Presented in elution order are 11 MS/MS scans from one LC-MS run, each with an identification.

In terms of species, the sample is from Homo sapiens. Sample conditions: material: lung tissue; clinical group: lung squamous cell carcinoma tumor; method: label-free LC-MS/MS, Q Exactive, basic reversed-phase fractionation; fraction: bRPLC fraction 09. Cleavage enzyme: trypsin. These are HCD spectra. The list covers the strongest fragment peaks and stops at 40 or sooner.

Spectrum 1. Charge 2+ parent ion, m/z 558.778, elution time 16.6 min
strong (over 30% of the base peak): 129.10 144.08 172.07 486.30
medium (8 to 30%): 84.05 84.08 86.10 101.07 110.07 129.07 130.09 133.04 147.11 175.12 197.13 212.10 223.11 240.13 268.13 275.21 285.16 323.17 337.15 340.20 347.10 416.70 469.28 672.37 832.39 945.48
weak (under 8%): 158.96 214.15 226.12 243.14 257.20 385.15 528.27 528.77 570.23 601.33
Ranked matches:
1. [Carbamyl]-QIC[Carbamidomethyl]ADPNKK (0.99)
Protein's organism: Homo sapiens
Annotation: 84.05 is Imm-Q-NH3; 84.08 is Imm-K-NH3; 86.10 is Imm-L/I; 101.07 is Imm-Q; 129.10 is y1-H2O; 130.09 is y1-NH3; 133.04 is Imm-C(cam); 144.08 is a1; 147.11 is y1; 172.07 is b1; 212.10 is internal-PN; 243.14 is internal-NK; 257.20 is y2-H2O; 268.13 is b2-NH3; 275.21 is y2; 285.16 is b2; 340.20 is internal-PNK; 347.10 is internal-C[Carbamidomethyl]AD; 416.70 is y7^2+; 469.28 is y4-NH3; 486.30 is y4; 601.33 is y5; 672.37 is y6; 832.39 is y7; 945.48 is y8

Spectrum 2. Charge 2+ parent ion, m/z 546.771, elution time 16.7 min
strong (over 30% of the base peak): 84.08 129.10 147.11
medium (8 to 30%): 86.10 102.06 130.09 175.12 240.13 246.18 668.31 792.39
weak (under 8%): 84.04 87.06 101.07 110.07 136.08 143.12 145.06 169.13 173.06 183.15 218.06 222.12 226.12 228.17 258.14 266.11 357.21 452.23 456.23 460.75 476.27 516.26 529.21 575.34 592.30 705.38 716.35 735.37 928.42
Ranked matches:
1. [Carbamyl]-EKGC[Carbamidomethyl]VTEVK (0.99)
Protein's organism: Homo sapiens
Annotation: 84.04 is Imm-E-H2O; 84.08 is Imm-K-NH3; 102.06 is Imm-E; 129.10 is y1-H2O; 130.09 is y1-NH3; 145.06 is a1; 147.11 is y1; 173.06 is b1; 228.17 is y2-H2O; 246.18 is y2; 357.21 is y3-H2O; 452.23 is y8-NH3^2+; 460.75 is y8^2+; 476.27 is y4; 575.34 is y5; 735.37 is y6; 792.39 is y7; 928.42 is b8-H2O

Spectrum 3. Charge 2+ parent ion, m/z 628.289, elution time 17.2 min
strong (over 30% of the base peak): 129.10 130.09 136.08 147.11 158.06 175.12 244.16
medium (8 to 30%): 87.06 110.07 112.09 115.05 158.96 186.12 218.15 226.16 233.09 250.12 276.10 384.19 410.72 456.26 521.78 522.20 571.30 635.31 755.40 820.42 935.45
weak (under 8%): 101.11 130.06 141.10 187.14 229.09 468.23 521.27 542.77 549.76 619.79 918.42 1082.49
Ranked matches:
1. [Carbamyl]-NYDGKNNYPK (0.99)
Protein's organism: Homo sapiens
Annotation: 87.06 is Imm-N; 101.11 is Imm-K; 129.10 is y1-H2O; 130.06 is a1; 130.09 is y1-NH3; 136.08 is Imm-Y; 147.11 is y1; 158.06 is b1; 186.12 is internal-GK; 226.16 is y2-H2O; 229.09 is internal-NN; 244.16 is y2; 410.72 is y7^2+; 468.23 is y8^2+; 521.27 is y4; 549.76 is y9^2+; 635.31 is y5; 820.42 is y7; 918.42 is y8-NH3; 935.45 is y8

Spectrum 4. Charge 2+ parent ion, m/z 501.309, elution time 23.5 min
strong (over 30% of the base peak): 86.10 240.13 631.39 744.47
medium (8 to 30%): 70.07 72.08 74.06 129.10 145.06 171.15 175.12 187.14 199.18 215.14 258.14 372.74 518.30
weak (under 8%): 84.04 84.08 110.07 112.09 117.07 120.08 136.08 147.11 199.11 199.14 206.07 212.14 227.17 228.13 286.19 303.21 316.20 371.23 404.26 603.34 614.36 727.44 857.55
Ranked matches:
1. [Carbamyl]-TILLNTKR (0.99)
Protein's organism: Homo sapiens
Annotation: 74.06 is Imm-T; 84.08 is Imm-K-NH3; 86.10 is Imm-L/I; 112.09 is Imm-R-NH3; 117.07 is a1; 145.06 is b1; 175.12 is y1; 199.18 is internal-IL-CO; 227.17 is internal-IL; 228.13 is internal-LN; 240.13 is b2-H2O; 258.14 is b2; 286.19 is y2-NH3; 303.21 is y2; 316.20 is y5^2+; 371.23 is b3; 372.74 is y6^2+; 404.26 is y3; 518.30 is y4; 614.36 is y5-NH3; 631.39 is y5; 727.44 is y6-NH3; 744.47 is y6; 857.55 is y7

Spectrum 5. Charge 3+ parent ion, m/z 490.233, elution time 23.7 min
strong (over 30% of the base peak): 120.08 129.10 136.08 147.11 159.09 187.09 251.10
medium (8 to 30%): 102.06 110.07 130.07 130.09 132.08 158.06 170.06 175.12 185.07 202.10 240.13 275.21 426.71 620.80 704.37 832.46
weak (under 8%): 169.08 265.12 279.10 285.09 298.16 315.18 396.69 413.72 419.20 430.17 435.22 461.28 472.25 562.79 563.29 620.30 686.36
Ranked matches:
1. [Carbamyl]-WDYEKNEWKK (0.99)
Protein's organism: Homo sapiens
Annotation: 102.06 is Imm-E; 129.10 is y1-H2O; 130.09 is y1-NH3; 136.08 is Imm-Y; 147.11 is y1; 159.09 is Imm-W; 202.10 is a1; 275.21 is y2; 430.17 is internal-NEW; 461.28 is y3; 472.25 is y7-H2O^2+; 562.79 is y8^2+; 563.29 is y8^2+ M+1; 620.30 is y9^2+; 620.80 is y9^2+ M+1; 686.36 is y5-H2O; 704.37 is y5; 832.46 is y6

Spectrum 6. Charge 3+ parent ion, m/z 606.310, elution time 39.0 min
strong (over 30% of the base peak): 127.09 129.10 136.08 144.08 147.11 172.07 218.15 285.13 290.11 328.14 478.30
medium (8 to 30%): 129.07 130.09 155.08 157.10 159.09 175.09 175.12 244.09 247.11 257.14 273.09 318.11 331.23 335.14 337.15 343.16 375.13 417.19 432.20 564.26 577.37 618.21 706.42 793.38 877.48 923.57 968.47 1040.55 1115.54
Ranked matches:
1. TSIMSKQ[Deamidated]YGNEVFLAK (0.98)
Protein's organism: Homo sapiens
Annotation: 129.10 is y1-H2O; 130.09 is y1-NH3; 136.08 is Imm-Y; 147.11 is y1; 218.15 is y2; 331.23 is y3; 335.14 is internal-YGN; 343.16 is internal-NEV; 478.30 is y4; 577.37 is y5; 706.42 is y6; 877.48 is y8; 1040.55 is y9

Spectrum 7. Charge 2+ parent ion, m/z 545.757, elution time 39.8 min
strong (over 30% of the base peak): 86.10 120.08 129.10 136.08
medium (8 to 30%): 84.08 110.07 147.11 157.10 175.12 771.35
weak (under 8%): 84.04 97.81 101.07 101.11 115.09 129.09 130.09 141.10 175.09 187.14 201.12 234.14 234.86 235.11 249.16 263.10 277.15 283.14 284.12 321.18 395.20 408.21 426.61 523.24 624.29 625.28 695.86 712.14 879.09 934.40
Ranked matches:
1. [Carbamyl]-IYFTDSSSK (0.99)
Protein's organism: Homo sapiens
Annotation: 84.08 is Imm-K-NH3; 86.10 is Imm-L/I; 101.11 is Imm-K; 120.08 is Imm-F; 129.10 is a1; 130.09 is y1-NH3; 136.08 is Imm-Y; 147.11 is y1; 157.10 is b1; 234.14 is y2; 321.18 is y3; 408.21 is y4; 523.24 is y5; 624.29 is y6; 771.35 is y7; 934.40 is y8

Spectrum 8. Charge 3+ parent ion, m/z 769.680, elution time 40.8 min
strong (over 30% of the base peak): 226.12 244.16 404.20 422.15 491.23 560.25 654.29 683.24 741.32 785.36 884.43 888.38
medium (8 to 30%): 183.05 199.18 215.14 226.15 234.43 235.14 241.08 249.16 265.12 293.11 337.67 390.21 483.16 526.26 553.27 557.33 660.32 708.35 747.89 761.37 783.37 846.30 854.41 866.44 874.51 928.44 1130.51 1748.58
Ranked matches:
1. MQKGDPQVYEELFSYSC[Carbamidomethyl]PK at M+1 (0.90)
Protein's organism: Homo sapiens
Annotation: 226.12 is internal-PQ; 226.15 is y2-H2O; 244.16 is y2; 265.12 is internal-YE-CO; 293.11 is internal-YE; 404.20 is y3; 422.15 is internal-YEE; 491.23 is y4; 560.25 is b5; 654.29 is y5; 741.32 is y6; 783.37 is b13^2+; 785.36 is b7; 884.43 is b8; 888.38 is y7; 1130.51 is y9

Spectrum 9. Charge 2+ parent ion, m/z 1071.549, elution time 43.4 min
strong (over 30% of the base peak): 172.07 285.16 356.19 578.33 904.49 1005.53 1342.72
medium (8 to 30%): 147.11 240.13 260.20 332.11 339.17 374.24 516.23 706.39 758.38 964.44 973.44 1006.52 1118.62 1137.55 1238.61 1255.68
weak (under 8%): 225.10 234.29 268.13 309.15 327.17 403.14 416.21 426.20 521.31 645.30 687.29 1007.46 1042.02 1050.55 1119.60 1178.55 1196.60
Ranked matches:
1. [Carbamyl]-QLASEDISHITPTQGFNIK (0.99)
Protein's organism: Homo sapiens
Annotation: 147.11 is y1; 172.07 is b1; 225.10 is internal-SH; 260.20 is y2; 268.13 is b2-NH3; 285.16 is b2; 309.15 is internal-PTQ-H2O; 327.17 is internal-PTQ; 332.11 is internal-SED; 339.17 is b3-NH3; 356.19 is b3; 374.24 is y3; 403.14 is internal-ASED; 426.20 is b4-NH3; 521.31 is y4; 578.33 is y5; 645.30 is internal-PTQGFN; 687.29 is b6; 706.39 is y6; 904.49 is y8; 1005.53 is y9; 1118.62 is y10; 1137.55 is b10; 1238.61 is b11; 1255.68 is y11; 1342.72 is y12

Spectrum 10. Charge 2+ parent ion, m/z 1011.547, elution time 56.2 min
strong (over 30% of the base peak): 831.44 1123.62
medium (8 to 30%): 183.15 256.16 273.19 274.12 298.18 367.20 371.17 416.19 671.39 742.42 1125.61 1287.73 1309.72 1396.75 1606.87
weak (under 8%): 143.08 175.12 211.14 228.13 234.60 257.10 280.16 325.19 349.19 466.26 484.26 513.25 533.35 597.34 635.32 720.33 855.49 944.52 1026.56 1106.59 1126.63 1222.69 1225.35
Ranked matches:
1. [Carbamyl]-VIC[Carbamidomethyl]PISSVPGNLAGPTQLR (0.99)
Protein's organism: Homo sapiens
Annotation: 143.08 is b1; 175.12 is y1; 183.15 is internal-PI-CO; 211.14 is internal-PI; 228.13 is internal-NL; 256.16 is b2; 274.12 is internal-IC[Carbamidomethyl]; 280.16 is internal-PIS-H2O; 298.18 is internal-PIS; 371.17 is internal-IC[Carbamidomethyl]P; 416.19 is b3; 484.26 is internal-IC[Carbamidomethyl]PI; 513.25 is b4; 597.34 is y5-NH3; 671.39 is y6; 742.42 is y7; 855.49 is y8; 1026.56 is y10; 1106.59 is y11-NH3; 1123.62 is y11; 1222.69 is y12; 1309.72 is y13; 1396.75 is y14; 1606.87 is y16

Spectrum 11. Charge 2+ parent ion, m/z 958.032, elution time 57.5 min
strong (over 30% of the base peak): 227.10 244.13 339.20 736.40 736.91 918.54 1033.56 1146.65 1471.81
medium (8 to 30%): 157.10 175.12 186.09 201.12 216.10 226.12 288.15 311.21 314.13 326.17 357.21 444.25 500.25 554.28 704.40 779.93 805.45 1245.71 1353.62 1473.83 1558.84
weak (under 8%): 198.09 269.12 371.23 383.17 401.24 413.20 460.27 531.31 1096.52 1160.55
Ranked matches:
1. [Carbamyl]-LSLSPEVLDLTSNSLKR (0.99)
Protein's organism: Homo sapiens
Annotation: 157.10 is b1; 175.12 is y1; 201.12 is internal-SL; 226.12 is b2-H2O; 227.10 is internal-PE; 244.13 is b2; 288.15 is internal-SLS; 314.13 is internal-SPE; 326.17 is internal-PEV; 339.20 is b3-H2O; 357.21 is b3; 413.20 is internal-SPEV; 444.25 is b4; 554.28 is internal-PEVLD; 704.40 is y6; 736.40 is y13^2+; 736.91 is y13^2+ M+1; 779.93 is y14^2+; 805.45 is y7; 918.54 is y8; 1033.56 is y9; 1146.65 is y10; 1245.71 is y11; 1471.81 is y13; 1558.84 is y14